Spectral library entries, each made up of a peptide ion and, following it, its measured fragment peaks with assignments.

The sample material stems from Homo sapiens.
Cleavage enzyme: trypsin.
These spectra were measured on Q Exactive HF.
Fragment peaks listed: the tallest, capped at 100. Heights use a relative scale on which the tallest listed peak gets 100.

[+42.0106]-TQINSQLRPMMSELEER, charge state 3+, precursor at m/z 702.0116
110.072[7.68]
112.088[3.37] [R-NH3 immonium]
115.087[4.02]
116.071[19.20] [a1]
117.066[2.24]
120.081[11.32]
125.071[4.85]
126.056[3.01]
128.108[2.59]
129.067[2.84]
129.103[10.85]
136.076[11.45]
143.082[31.96]
147.114[3.91]
158.093[2.64] [y1-NH3]
159.093[2.10]
161.093[23.16]
171.077[3.20]
173.130[2.32]
175.120[23.30] [y1]
181.098[2.03]
195.077[5.74]
197.094[2.05]
197.129[6.23]
199.181[11.65]
200.141[3.44] [int(IN-CO)]
201.125[2.47]
202.085[2.09] [int(NS)]
209.094[2.15]
210.089[7.98]
211.072[3.66]
214.157[2.77]
216.099[2.54] [int(SQ)]
226.120[7.71]
227.102[5.14]
227.177[6.04]
228.100[8.91]
228.135[4.08] [int(IN)]
236.105[2.87]
237.089[2.24]
237.125[3.00]
244.131[9.14] [a2]
254.115[29.00] [b2-H2O]
254.149[2.19]
265.121[2.07]
272.125[35.82] [b2]
296.162[2.24]
304.163[21.37] [y2]
367.197[2.21] [b3-H2O]
385.208[2.50] [b3]
433.203[2.35] [y3]
546.292[6.58] [y4]
599.328[2.98]
639.306[8.13] [y10++]
644.381[2.47]
648.327[3.92]
675.338[3.11] [y5]
684.340[2.07]
695.844[7.31] [y11++]
696.349[7.55] [y11++ 13C]
712.410[4.04]
751.366[2.75] [y12-NH3++]
759.406[11.07]
759.878[9.30] [y12++]
760.387[10.59] [y12++ 13C]
762.367[7.12] [y6]
803.393[32.25] [y13++]
843.407[3.01]
851.425[3.63]
851.905[13.34] [y14-NH3++]
853.425[2.27]
860.415[84.81] [y14++]
861.930[3.51]
865.416[1.97]
865.907[9.73]
866.394[7.62]
872.489[14.38]
874.455[2.01]
893.414[5.01] [y7]
902.461[2.47]
905.465[2.31]
907.958[2.62] [y15-H2O++]
908.445[12.45] [y15-NH3++]
916.958[100.00] [y15++]
918.446[6.21]
922.447[4.42]
963.965[2.74]
972.468[12.71] [y16-NH3++]
980.991[10.39] [y16++]
985.574[2.46]
1104.499[1.99]
1121.503[24.89] [y9]
1260.595[3.38]
1287.620[2.61]
1288.624[2.68]
1373.672[2.10] [y11-NH3]
1416.669[3.26]
1417.693[2.24]
1529.750[3.70]
1659.776[2.14]
Estimated confidence: good, 90%

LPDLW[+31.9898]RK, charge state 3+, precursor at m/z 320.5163
110.072[33.15]
112.088[7.79] [R-NH3 immonium]
115.087[7.08]
116.071[7.07]
120.081[100.00]
129.067[5.84]
129.103[41.52] [y1-H2O]
130.087[19.13] [y1-NH3]
136.077[33.79]
141.103[10.26]
143.119[12.94]
146.061[9.93]
147.113[39.27] [y1]
157.135[14.82]
158.094[10.90]
173.096[6.10]
175.088[6.50]
175.120[49.69]
185.093[28.28]
197.129[9.84]
201.125[18.06]
206.094[20.33]
213.088[60.29]
214.132[12.63]
244.167[11.34]
246.633[41.13]
251.153[7.12]
252.110[6.37]
253.093[5.58]
272.172[7.57]
276.436[5.74]
276.819[8.52]
288.203[7.88]
303.143[81.48]
303.215[51.64] [y2]
311.190[9.96]
317.693[7.34] [y4++]
366.196[7.90] [y5-H2O++]
375.194[6.70]
395.205[26.93]
405.728[5.79]
414.726[23.44] [y6-H2O++]
415.223[6.08]
423.729[28.25] [y6++]
488.265[8.82] [int(LW[+31.9898]R)]
492.261[21.94]
503.278[21.09] [y3-H2O]
506.277[12.19]
521.287[7.06] [y3]
603.298[12.53]
616.354[12.00]
621.302[20.90]
634.364[25.40] [y4]
635.375[10.50]
731.392[23.36] [y5-H2O]
749.398[53.48] [y5]
Estimated confidence: good, 90%

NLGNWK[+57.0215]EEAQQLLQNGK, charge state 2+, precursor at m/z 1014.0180
110.072[53.37]
120.081[89.66]
126.055[37.38]
129.103[51.30] [y1-H2O]
130.087[19.16] [y1-NH3]
133.044[14.41]
136.076[82.84]
138.056[100.00]
141.103[19.04]
147.113[30.87] [y1]
155.082[14.11]
158.093[16.36]
159.093[23.43] [W immonium]
167.082[29.57]
168.066[53.37]
169.099[20.46]
169.135[16.89]
175.120[90.24]
183.115[19.53]
183.150[14.06]
186.075[28.32]
186.125[17.09] [y2-H2O]
197.130[19.39]
199.181[36.27]
200.139[48.99] [a2]
201.125[14.92]
204.088[90.82]
204.135[39.86] [y2]
226.120[18.15]
227.177[32.81]
228.135[61.54] [b2]
235.120[26.06]
242.151[29.66]
262.153[26.23]
272.173[53.61]
285.157[23.44] [b3]
288.205[14.89]
318.179[65.10] [y3]
366.141[14.60]
399.203[19.86] [b4]
428.230[21.09] [y4-H2O]
429.211[46.56] [y4-NH3]
446.240[49.95] [y4]
542.300[22.02] [y5-NH3]
559.323[49.09] [y5]
585.281[18.46] [b5]
672.423[26.80]
678.325[22.70] [b11++]
713.442[34.28]
714.443[46.97]
754.414[15.79]
783.436[15.29] [y7-NH3]
800.463[26.49] [y7]
814.928[14.31] [y13++]
817.404[18.43]
817.906[42.93]
899.438[27.09] [b7]
900.465[33.20] [y15++]
928.527[16.05] [y8]
957.011[13.99] [y16++]
957.497[37.93]
995.546[13.83]
996.506[40.26]
999.577[28.44] [y9]
1000.532[14.34]
1004.488[21.96]
1004.979[32.64]
1005.517[99.42] [p-NH3++]
1028.505[22.60] [b8]
1071.539[16.42]
1083.590[16.00]
1084.595[27.86]
1085.599[41.03]
1099.524[27.31] [b9]
1128.597[36.92] [y10]
1129.578[16.61]
1184.604[17.42]
1202.590[19.65]
1227.573[28.58] [b10]
1239.636[17.33] [y11-H2O]
1241.642[24.57]
1247.651[14.04]
1248.664[20.11]
1257.646[63.94] [y11]
1311.740[17.91]
1334.680[14.12]
1335.692[18.37]
1355.658[22.13] [b11]
1356.669[39.04]
1392.719[25.48]
1442.758[41.08] [y12]
1448.733[19.60]
1449.733[36.13]
1450.743[50.05] [b12-H2O]
1451.720[18.53] [b12-NH3]
1468.720[22.51] [b12]
1469.773[30.00]
1628.824[14.53] [y13]
1651.807[16.33]
1799.924[14.64] [y15]
Estimated confidence: good, 90%